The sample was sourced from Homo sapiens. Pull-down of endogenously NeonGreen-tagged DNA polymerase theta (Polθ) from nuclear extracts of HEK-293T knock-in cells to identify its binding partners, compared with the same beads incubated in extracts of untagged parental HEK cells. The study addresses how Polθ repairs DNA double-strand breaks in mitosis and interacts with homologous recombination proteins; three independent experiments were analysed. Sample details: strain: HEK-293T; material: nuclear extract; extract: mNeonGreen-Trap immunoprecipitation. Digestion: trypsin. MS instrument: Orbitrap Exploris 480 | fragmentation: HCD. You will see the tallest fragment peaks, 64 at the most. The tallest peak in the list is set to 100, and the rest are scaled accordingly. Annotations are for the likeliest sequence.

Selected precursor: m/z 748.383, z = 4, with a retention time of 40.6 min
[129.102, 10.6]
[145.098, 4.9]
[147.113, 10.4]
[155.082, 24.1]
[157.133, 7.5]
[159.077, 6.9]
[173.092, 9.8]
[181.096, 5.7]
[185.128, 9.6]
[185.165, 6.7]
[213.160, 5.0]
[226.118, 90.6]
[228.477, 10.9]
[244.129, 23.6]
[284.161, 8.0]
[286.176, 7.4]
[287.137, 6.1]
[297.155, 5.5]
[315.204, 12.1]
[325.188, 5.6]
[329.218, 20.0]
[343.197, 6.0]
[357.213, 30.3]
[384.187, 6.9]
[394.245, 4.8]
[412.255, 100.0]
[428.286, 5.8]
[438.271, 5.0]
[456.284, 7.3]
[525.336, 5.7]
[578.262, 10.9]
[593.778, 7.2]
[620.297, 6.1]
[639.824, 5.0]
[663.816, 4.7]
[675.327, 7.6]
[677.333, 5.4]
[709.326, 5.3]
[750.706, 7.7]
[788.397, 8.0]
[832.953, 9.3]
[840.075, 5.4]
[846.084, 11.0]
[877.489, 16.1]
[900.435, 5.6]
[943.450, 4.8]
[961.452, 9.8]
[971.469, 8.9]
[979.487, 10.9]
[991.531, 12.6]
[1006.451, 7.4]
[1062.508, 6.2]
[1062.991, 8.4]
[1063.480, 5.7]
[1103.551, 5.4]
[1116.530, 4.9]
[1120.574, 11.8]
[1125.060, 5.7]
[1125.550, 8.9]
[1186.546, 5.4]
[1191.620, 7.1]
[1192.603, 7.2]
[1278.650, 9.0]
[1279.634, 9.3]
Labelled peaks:
147.113  y1
315.204  y3
412.255  y4
525.336  y5
877.489  y9
991.531  y10
1120.574  y11
1191.620  y12
1278.650  y13
639.824  y13^2
979.487  y21^2
1125.060  y24^2
173.092  b2
244.129  b3
357.213  b4
456.284  b5
129.102  y1-H2O
394.245  y4-H2O
1103.551  y11-NH3
1116.530  y24-NH3^2
155.082  b2-H2O
226.118  b3-H2O
438.271  b5-H2O
145.098  a2
329.218  a4
428.286  a5
157.133  internal AL-CO
159.077  internal GT
185.128  internal AL
185.165  internal LV-CO
213.160  internal LV
286.176  internal TAL
287.137  internal QAS
297.155  internal PQA
384.187  internal PQAS
Possible peptides:
  ATALVGTGAPGHPQASPGAASAENGGTHLPPAK (90%)
Monoisotopic mass: 2989.5006 Da | Intensity explained: 71% | Protein match: BTB/POZ domain-containing protein KCTD18 (KCTD18, Q6PI47) | Residues: 331-363